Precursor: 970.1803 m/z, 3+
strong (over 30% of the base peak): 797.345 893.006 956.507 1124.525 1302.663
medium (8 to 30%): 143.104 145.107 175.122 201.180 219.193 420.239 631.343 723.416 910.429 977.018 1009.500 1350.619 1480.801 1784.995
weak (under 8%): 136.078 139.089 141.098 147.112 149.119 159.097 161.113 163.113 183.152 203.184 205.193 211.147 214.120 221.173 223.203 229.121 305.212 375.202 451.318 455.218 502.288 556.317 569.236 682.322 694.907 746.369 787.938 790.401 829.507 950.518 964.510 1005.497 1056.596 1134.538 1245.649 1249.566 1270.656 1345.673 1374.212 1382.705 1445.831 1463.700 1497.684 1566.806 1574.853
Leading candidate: [iTRAQ8plex]-DC[Methylthio]LDIVDPIEGK[iTRAQ8plex]PLDEVVER [0.99]
PTMs: an iTRAQ 8-plex tag on the N-terminus, methylthio (MMTS) blocking on C2 and an iTRAQ 8-plex tag on K12
Elemental formula: C112[13C]14H210N30[15N]2O41S2
Monoisotopic mass: 2907.5183 Da
Precursor error: +0.3 ppm
Backbone bonds with an ion: 14 of 19
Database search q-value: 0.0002
Neutral mass: 2907.519 Da
Residues the ladder does not order: P8-I9, P13-L14, E16-E19
Ions assigned: 175.122 (y1), 631.343 (y5), 746.369 (y6), 956.507 (y8), 694.907 (y9^2), 1445.831 (y10), 723.416 (y10^2), 1574.853 (y11), 787.938 (y11^2), 1784.995 (y13), 893.006 (y13^2), 950.518 (y14^2), 1056.596 (y16^2), 420.239 (b1), 569.236 (b2), 682.322 (b3), 797.345 (b4), 910.429 (b5), 1009.500 (b6), 1124.525 (b7), 1463.700 (b10), 977.018 (b12^2), 964.510 (prec-17^3), 829.507 (int(PIEGK[iTRAQ8plex])), 305.212 (cleaved tag)

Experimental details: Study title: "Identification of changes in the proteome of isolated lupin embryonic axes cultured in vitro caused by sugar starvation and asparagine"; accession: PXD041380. Organisms in this study: Lupinus albus and Lupinus mutabilis. The sample was digested using trypsin. Spectra from Q Exactive.